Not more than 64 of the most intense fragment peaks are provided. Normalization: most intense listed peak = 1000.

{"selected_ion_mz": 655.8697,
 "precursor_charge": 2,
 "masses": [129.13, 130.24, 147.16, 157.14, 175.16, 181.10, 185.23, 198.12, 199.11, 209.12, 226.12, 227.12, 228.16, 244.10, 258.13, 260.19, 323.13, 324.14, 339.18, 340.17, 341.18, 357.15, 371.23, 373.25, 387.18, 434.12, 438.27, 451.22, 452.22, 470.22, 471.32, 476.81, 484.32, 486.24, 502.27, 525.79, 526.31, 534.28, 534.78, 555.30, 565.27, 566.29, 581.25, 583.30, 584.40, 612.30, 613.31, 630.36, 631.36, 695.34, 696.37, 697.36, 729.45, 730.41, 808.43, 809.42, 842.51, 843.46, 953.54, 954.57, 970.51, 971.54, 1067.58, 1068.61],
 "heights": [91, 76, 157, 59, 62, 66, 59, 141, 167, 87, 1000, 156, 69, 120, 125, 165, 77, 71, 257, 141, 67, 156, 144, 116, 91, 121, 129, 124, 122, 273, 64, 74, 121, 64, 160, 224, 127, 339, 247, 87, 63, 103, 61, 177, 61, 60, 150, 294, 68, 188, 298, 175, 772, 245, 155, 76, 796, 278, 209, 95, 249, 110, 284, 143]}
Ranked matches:
* ENPQIVQELLK - 0.99
Modified residues: none
Elemental formula: C58H99N15O19
Calculated mass: 1309.7242 Da
Precursor mass error: +0.5 ppm
Protein: Serine--tRNA ligase (serS, Q10YR2)
Protein's organism: Trichodesmium erythraeum
Precursor neutral mass: 1309.725 Da
Residues whose order the peaks leave open: E1-N2
Peak identities:
  129.13 y1-H2O
  147.16 y1
  226.12 b2-H2O
  244.10 b2
  260.19 y2
  323.13 b3-H2O
  373.25 y3
  451.22 b4-H2O
  476.81 y8-H2O^2
  484.32 y4-H2O
  486.24 y8^2
  502.27 y4
  534.28 y9^2
  565.27 b5-NH3
  612.30 y5-H2O
  613.31 y5-NH3
  630.36 y5
  631.36 y5 13C
  729.45 y6
  730.41 y6 13C
  809.42 b7
  842.51 y7
  843.46 y7 13C
  953.54 y8-NH3
  954.57 y8-NH3 13C
  970.51 y8
  971.54 y8 13C
  1067.58 y9
  1068.61 y9 13C

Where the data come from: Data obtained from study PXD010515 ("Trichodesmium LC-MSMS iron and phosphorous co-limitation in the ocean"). Material from Trichodesmium erythraeum IMS101 was analysed. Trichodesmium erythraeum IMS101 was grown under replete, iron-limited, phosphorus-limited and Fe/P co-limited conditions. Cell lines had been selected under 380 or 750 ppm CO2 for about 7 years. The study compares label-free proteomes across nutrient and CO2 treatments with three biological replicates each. Sample conditions: strain: IMS101. Protein cleavage by trypsin. The spectra were recorded on Orbitrap Fusion. Fragments were measured at unit resolution, so match them within 0.5 m/z.